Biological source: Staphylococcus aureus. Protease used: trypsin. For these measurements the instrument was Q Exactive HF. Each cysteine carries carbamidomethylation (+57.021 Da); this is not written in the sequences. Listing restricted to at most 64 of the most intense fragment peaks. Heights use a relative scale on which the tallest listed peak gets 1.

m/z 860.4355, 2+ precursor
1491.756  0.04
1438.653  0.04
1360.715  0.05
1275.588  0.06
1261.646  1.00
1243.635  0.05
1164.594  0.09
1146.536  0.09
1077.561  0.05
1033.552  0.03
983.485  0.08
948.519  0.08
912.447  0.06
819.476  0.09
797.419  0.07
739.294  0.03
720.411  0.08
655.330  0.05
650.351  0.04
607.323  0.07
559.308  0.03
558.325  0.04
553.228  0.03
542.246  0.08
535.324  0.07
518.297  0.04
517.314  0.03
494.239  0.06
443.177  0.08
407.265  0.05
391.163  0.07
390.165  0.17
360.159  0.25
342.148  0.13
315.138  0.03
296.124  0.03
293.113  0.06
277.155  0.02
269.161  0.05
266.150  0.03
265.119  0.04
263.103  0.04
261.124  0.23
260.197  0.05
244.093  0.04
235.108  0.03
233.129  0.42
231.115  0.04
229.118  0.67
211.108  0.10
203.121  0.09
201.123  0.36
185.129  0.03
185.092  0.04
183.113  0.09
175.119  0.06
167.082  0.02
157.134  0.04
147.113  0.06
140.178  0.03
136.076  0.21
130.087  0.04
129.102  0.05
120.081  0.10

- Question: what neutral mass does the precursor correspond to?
  The expression (m/z − 1.00728) × 2 evaluates to 1718.856 Da.

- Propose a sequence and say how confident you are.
  EVMVPSEEVILSMTR
Certainty: 0.99

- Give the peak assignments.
  167.082: PS-H2O internal
175.119: y1
185.092: PS internal
201.123: a2
203.121: VM-CO internal
211.108: b2-H2O
229.118: b2
231.115: VM internal
342.148: b3-H2O
360.159: b3
443.177: PSEE internal
494.239: y4
542.246: PSEEV internal
607.323: y5
655.330: PSEEVI internal
720.411: y6
819.476: y7
948.519: y8
1077.561: y9
1164.594: y10
1243.635: y11-H2O
1261.646: y11
1360.715: y12
1491.756: y13

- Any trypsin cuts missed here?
  Zero.

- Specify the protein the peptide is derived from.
  DNA topoisomerase 4 subunit A (parC, P0C1U9), residues 495 to 509; number of other genes with the same peptide: 3.